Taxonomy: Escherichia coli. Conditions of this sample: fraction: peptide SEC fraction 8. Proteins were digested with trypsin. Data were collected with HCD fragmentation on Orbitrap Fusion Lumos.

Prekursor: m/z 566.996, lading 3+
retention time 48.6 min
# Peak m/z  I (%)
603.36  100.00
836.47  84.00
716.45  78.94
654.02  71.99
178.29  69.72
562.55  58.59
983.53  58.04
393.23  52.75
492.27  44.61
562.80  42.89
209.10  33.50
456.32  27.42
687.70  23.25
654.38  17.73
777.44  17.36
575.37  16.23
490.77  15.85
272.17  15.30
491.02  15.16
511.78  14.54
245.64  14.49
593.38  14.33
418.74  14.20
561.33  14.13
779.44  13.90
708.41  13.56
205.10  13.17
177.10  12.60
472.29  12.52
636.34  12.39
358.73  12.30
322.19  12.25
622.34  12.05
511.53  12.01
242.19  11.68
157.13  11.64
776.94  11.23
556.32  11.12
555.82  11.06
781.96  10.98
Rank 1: HAIAPLLFGADHPVLK - 0.99
Molecular formula: C81H127N21O19 | Monoisotopic mass: 1697.9617 Da | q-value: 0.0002 | Protein: Aromatic-amino-acid aminotransferase (tyrB, P04693) | Organism: Escherichia coli | Observed mass: 1697.966 Da | Residues the ladder does not order: H1-A2, P13-L15
Fragment annotation:
456.32,y4
593.38,y5
708.41,y6
779.44,y7
836.47,y8
418.74,y8++
983.53,y9
492.27,y9++
209.10,b2
322.19,b3
393.23,b4
245.64,b5++
603.36,b6
716.45,b7
358.73,b7++
622.34,b12++
776.94,b15++
242.19,y2-H2O
575.37,a6
177.10,int. FG-CO
205.10,int. FG
777.44,b15++ iso1